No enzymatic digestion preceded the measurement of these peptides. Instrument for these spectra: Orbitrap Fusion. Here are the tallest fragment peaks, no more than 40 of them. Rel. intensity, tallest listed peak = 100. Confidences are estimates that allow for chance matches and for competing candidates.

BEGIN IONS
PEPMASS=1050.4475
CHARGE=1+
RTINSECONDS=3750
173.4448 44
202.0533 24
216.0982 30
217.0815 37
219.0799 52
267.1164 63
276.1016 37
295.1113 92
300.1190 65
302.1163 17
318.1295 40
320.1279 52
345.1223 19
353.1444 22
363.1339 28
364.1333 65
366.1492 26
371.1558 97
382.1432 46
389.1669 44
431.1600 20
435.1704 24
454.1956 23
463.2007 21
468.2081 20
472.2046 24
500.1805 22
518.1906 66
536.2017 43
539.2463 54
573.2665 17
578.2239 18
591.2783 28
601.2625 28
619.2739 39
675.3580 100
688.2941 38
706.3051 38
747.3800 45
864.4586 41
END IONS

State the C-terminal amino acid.
Tyrosine (Y)

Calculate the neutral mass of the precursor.
Neutral mass = 1 × (m/z − 1.00728) = 1049.440 Da.

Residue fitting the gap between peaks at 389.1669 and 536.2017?
Gap: 147.0348 | Match: methionine (M) with oxidation | Residue mass: 147.0354

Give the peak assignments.
b2 217.0815
b3 318.1295
b4 389.1669
b5 536.2017
b4-H2O 371.1558
b5-CH4SO 472.2046
b5-H2O 518.1906
b6-CH4SO 619.2739
b7-CH4SO 706.3051
internal-TAM[Oxidation]-H2O 302.1163
internal-TAM[Oxidation] 320.1279
internal-M[Oxidation]FS-H2O 364.1333
internal-AM[Oxidation]F 366.1492
internal-M[Oxidation]FS 382.1432

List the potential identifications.
* SETAM[Oxidation]FSVY (98%)